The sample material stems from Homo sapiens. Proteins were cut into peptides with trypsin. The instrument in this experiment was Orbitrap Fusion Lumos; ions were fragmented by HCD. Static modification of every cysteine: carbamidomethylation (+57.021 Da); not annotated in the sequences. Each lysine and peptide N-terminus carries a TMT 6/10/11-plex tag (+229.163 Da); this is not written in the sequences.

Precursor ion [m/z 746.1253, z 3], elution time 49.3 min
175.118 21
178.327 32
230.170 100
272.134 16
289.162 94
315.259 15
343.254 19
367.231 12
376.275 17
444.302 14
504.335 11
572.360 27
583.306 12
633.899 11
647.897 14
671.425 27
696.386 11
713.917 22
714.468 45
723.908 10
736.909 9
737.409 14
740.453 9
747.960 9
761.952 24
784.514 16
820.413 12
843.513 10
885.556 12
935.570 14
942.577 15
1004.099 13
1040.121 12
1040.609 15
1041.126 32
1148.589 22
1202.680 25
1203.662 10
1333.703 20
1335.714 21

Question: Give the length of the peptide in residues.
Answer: It contains 13 residues.

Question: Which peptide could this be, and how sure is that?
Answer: HSELLQKVEPLQK
Probability correct: 0.99
Other candidates: n/a

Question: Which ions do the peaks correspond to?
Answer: 230.17 intact tag | 367.23 b1 | 376.28 y1 | 504.34 y2 | 583.31 b3 | 647.90 b7(2+) | 696.39 b4 | 714.47 y4 | 740.45 precursor-17(3+) | 761.95 b9(2+) | 843.51 y5 | 935.57 y12(2+) | 942.58 y6

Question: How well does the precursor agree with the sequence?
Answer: A theoretical m/z of 746.1259 puts the error at -0.8 ppm.

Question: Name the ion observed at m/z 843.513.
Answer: You are looking at y5 at m/z 843.513, which corresponds to the last 5 residues (EPLQK), charge 1+.